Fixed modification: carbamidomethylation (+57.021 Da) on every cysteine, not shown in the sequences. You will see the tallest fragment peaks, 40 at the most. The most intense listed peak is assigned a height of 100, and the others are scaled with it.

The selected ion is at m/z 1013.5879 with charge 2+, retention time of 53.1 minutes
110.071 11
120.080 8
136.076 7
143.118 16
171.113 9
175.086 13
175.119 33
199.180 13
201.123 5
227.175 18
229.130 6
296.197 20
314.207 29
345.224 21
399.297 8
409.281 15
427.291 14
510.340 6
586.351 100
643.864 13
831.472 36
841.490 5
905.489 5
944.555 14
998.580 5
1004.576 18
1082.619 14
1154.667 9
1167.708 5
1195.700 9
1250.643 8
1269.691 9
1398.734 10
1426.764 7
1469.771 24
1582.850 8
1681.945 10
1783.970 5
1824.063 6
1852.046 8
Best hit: ILSLIAEDARIPFLEVAR (confidence 0.99)
Modifications: none
Molecular formula: C93H156N24O26
Monoisotopic mass: 2025.1623 Da
Error: -0.5 ppm
Backbone bonds with an ion: 9 of 17
Neutral mass: 2025.161 Da
Marked peaks: {"y1": 175.119, "y3": 345.224, "y7": 831.472, "y8": 944.555, "y10 2+": 586.351, "y11 2+": 643.864, "b2": 227.175, "b3": 314.207, "b4": 427.291, "b10": 1082.619, "b11": 1195.700, "b15": 1681.945, "b17": 1852.046, "y2-NH3": 229.130, "y10-NH3": 1154.667, "y11-NH3": 1269.691, "y12-NH3": 1398.734, "y13-NH3": 1469.771, "y14-NH3": 1582.850, "b3-H2O": 296.197, "b4-H2O": 409.281, "a2": 199.180, "a4": 399.297, "a11": 1167.708, "a17": 1824.063, "prec-H2O 2+": 1004.576, "int(VA-CO)": 143.118, "int(VA)": 171.113, "int(LS)": 201.123, "imm. F": 120.080}

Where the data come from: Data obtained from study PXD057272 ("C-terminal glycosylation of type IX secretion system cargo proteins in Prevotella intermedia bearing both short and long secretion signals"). Sample: Prevotella intermedia ATCC 25611 = DSM 20706. Sample details: strain: ATCC 25611; medium: brain-heart infusion and tryptic soy broth with hemin, vitamin K and cysteine; time: 24 h growth. Digested with trypsin. For these measurements the instrument was Orbitrap Fusion Lumos.